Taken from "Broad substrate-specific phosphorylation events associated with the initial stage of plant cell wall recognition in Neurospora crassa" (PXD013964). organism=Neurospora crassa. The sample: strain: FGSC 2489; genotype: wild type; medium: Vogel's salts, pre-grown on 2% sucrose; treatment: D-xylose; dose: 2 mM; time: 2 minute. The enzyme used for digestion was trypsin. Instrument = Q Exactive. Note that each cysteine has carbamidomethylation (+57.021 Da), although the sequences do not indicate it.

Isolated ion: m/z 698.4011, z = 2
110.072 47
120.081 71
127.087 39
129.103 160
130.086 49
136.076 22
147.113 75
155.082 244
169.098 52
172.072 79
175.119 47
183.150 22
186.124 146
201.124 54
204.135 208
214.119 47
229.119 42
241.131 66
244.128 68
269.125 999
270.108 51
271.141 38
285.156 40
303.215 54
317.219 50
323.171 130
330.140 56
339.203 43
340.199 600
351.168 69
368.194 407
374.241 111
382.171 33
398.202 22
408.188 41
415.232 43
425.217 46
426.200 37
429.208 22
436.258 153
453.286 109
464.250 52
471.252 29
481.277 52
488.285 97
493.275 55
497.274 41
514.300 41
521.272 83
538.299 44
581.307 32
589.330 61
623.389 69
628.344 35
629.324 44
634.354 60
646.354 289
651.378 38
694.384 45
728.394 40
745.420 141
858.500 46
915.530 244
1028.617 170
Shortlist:
  PGNVLGLVGTNGIGK - firm, 99%
Elemental formula: C61H106N18O19; Error: -0.4 ppm; Bonds covered: 13 of 14; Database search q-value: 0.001; Neutral mass: 1394.788 Da
What each peak is: 269.13 [b3] | 340.20 [a4] | 368.19 [b4] | 646.35 [y7] | 915.53 [y10] | 155.08 [b2] | 204.14 [y2] | 1028.62 [y11] | 129.10 [y1-H2O] | 186.12 [y2-H2O] | 745.42 [y8] | 374.24 [y4] | 453.29 [a5] | 488.29 [y5] | 521.27 [b6-NH3] | 172.07 [GN internal] | 147.11 [y1] | 351.17 [b4-NH3] | 623.39 [a7] | 241.13 [a3] | 589.33 [y6] | 634.35 [b7-NH3] | 330.14 [GTNG internal] | 464.25 [b5-NH3] | 481.28 [b5] | 317.22 [y3] | 130.09 [y1-NH3] | 214.12 [NV internal] | 858.50 [y9] | 629.32 [y7-NH3] | 538.30 [b6] | 285.16 [NGI internal] | 728.39 [y8-NH3] | 127.09 [a2] | 651.38 [b7] | 271.14 [GNV internal] | 628.34 [y7-H2O] | 471.25 [y5-NH3]